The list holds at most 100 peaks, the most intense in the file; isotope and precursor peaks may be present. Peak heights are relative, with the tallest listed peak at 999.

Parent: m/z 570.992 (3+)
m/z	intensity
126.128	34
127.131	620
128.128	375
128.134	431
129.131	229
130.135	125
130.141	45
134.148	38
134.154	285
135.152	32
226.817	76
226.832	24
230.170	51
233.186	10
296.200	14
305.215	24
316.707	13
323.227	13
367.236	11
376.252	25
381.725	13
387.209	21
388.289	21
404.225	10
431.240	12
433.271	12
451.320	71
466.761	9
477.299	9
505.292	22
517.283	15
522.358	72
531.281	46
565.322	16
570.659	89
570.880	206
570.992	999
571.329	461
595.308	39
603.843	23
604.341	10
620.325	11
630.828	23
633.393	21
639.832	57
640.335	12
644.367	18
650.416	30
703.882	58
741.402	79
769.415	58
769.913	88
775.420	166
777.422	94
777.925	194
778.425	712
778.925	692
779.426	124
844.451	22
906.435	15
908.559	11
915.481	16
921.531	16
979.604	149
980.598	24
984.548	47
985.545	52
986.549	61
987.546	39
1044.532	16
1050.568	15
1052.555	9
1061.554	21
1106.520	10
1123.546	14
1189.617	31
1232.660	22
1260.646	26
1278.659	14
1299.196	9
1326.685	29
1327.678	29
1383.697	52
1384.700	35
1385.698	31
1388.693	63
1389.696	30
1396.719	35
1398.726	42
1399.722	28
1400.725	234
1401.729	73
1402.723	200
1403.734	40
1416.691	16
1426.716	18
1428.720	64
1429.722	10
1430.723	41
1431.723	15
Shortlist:
1) [TMTpro]-AEREAAEQAK[TMTpro], confident
Modified residues: a TMTpro tag on the N-terminus and a TMTpro tag on K10; Monoisotopic mass: 1709.9557 Da; Cleavages seen: 9 of 9; Residues the ladder does not order: none
Peaks accounted for: 570.992 parent^3+, 127.131 reporter, 571.329 parent^3+ isotope, 128.134 reporter, 128.128 reporter, 134.154 reporter, 129.131 reporter, 130.135 reporter, 522.358 y2, 451.320 y1, 531.281 b7^2+, 130.141 reporter, 595.308 b8^2+, 134.148 reporter, 126.128 reporter, 135.152 reporter, 1189.617 b8, 650.416 y3, 1260.646 b9, 376.252 b1, 305.215 intact tag, 630.828 b9^2+, 603.843 y8^2+, 505.292 b2, 1232.660 a9, 844.451 b5-NH3, 1061.554 b7, 633.393 a3, 387.209 b4-NH3^2+, 644.367 b3-NH3, 565.322 parent-NH3^3+, 915.481 b6-NH3, 1044.532 b7-NH3, 921.531 y6, 517.283 y7-NH3^2+, 1050.568 y7, 381.725 y4-NH3^2+, 431.240 b5^2+, 604.341 y8^2+ isotope, 477.299 a2, 466.761 b6^2+

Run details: The proteins underwent trypsin digestion. Data were collected on Orbitrap Fusion Lumos.